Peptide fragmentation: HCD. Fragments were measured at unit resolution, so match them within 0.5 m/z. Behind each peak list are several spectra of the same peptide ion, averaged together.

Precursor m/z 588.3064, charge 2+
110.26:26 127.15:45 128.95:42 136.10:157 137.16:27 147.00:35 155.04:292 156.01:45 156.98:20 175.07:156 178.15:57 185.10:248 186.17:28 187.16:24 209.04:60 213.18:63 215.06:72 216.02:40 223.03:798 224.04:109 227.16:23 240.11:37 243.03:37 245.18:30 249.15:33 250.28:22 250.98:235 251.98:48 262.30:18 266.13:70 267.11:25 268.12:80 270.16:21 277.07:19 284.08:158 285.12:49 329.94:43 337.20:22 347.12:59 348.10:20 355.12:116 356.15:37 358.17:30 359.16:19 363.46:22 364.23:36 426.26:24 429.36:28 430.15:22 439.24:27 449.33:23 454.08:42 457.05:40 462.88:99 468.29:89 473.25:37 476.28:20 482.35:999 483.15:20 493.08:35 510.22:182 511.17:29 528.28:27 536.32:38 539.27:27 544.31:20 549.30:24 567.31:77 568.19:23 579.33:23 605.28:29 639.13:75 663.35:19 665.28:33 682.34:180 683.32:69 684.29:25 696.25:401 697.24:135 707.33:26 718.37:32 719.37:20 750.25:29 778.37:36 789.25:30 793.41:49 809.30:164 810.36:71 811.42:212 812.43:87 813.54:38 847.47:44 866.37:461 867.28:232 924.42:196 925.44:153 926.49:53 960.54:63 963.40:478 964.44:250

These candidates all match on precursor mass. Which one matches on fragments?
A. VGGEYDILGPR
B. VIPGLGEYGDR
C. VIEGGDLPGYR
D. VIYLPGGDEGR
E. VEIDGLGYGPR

Choice B, VIPGLGEYGDR. b and y ion matches: 5 for A, 11 for B, 7 for C, 7 for D and 7 for E.

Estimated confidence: 0.99
Matched peaks:
m/z 136.10: imm. Y
m/z 175.07: y1
m/z 185.10: a2
m/z 213.18: b2
m/z 347.12: y3
m/z 482.35: y9 2+
m/z 510.22: y4
m/z 511.17: y4 13C
m/z 696.25: y6
m/z 697.24: y6 13C
m/z 809.30: y7
m/z 810.36: y7 13C
m/z 811.42: b8-H2O
m/z 812.43: b8-H2O 13C
m/z 866.37: y8
m/z 867.28: y8 13C
m/z 963.40: y9
m/z 964.44: y9 13C